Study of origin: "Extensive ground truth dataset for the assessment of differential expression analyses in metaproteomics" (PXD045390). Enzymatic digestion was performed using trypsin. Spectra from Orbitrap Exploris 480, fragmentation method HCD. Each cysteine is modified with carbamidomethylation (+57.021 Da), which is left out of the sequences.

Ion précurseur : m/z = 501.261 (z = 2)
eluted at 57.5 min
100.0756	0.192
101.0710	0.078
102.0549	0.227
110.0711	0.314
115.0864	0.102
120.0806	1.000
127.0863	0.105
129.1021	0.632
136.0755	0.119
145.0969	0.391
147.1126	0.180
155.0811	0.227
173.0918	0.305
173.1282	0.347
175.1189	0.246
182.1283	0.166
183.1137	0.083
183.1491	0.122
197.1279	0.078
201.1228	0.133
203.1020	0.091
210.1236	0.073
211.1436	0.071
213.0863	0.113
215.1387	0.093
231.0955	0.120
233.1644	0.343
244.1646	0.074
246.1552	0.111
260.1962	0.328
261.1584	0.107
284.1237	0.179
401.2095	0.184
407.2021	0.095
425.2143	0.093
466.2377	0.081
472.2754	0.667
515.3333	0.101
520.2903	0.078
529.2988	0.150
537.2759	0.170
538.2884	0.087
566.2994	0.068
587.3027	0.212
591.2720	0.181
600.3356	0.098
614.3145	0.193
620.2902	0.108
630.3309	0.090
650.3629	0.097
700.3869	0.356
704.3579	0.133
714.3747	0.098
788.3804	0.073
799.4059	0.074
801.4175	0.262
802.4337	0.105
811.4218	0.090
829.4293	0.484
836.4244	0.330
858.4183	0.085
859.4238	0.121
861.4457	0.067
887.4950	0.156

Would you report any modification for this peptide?
The answer is no.

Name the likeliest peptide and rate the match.
  ATELDPDLK (confidence 99%)

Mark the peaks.
102.0549 -> immonium E, 129.1021 -> y1-H2O, 145.0969 -> a2, 147.1126 -> y1, 155.0811 -> b2-H2O, 173.0918 -> b2, 260.1962 -> y2, 284.1237 -> b3-H2O, 472.2754 -> y4, 587.3027 -> y5, 700.3869 -> y6, 811.4218 -> y7-H2O, 829.4293 -> y7

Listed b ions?
b2.

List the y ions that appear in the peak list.
y1, y2, y4, y5, y6 and y7.

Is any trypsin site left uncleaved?
There are none.

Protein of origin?
Two component response regulator transcriptional regulatory protein (RL4093, Q1MBV1, Rhizobium johnstonii), residues 68 to 76.